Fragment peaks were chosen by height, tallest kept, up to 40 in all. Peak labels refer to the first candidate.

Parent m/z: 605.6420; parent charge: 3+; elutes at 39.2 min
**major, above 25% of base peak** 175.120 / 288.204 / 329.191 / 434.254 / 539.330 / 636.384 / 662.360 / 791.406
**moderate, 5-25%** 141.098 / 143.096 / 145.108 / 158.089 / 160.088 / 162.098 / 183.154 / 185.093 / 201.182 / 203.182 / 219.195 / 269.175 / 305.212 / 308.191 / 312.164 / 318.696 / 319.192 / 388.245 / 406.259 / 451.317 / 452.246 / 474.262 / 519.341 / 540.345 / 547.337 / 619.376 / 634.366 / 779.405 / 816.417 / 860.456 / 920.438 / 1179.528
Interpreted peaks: 175.120 y1; 329.191 y3; 539.330 y5; 636.384 y6; 318.696 y6 2+; 434.254 b1; 547.337 b2; 662.360 b3; 791.406 b4; 920.438 b5; 1179.528 b8; 312.164 y3-NH3; 406.259 a1; 519.341 a2; 634.366 a3; 305.212 tag ion
Rank 1: [iTRAQ8plex]-ELDEEGSDPPLPGR - 99%
Modifications: an iTRAQ 8-plex tag on the N-terminus
Formula: C70[13C]7H123N20[15N]O29
Monoisotopic mass: 1813.9001 Da
Precursor error: +2.3 ppm
Intensity explained: 64%
Bonds covered: 9 of 13
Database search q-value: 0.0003
Protein match: Protein cholesin (CHLSN, Q9BRJ6)
Residues: 169-182
Species: Homo sapiens
Precursor neutral mass: 1813.904 Da

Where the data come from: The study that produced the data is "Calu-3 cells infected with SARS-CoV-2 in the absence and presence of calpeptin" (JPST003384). The biological source of the sample is Homo sapiens. Sample conditions: strain: Calu-3; material: cells. The peptides result from digestion with trypsin. Mass spectrometer used: TripleTOF 5600.